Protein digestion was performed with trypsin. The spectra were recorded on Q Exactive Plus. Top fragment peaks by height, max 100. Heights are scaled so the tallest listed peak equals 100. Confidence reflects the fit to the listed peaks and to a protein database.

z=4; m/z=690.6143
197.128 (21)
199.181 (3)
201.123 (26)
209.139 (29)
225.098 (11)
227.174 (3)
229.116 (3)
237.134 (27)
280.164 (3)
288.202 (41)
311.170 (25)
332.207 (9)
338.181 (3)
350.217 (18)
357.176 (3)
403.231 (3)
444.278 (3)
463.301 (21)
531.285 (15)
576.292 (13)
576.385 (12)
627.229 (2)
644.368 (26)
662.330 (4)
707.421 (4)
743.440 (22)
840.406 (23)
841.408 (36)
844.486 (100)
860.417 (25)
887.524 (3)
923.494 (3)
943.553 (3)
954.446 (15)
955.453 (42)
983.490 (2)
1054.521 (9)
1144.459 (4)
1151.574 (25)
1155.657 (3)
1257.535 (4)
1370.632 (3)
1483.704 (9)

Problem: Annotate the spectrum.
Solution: y2 +IR 288.202, y3 +D 403.231, y4 +Q 531.285, y5 +I 644.368, y6 +V 743.440, y7 +T 844.486, y8 +V 943.553, b2 +HV 237.134, b3 +I 350.217, b4 +I 463.301, b5 +I 576.385, b6 +M 707.421, b8 +TD 923.494, b16 2+ 860.417, b3-H2O 332.207, a2 209.139, int. PV 197.128, int. II-CO 199.181, int. VT 201.123, int. II 227.174, int. DI 229.116, int. NPV 311.170, int. IQD 357.176

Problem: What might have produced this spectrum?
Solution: HVIIIMTDGLHNM(+15.99)GGNPVTVIQDIR
Confidence: 98%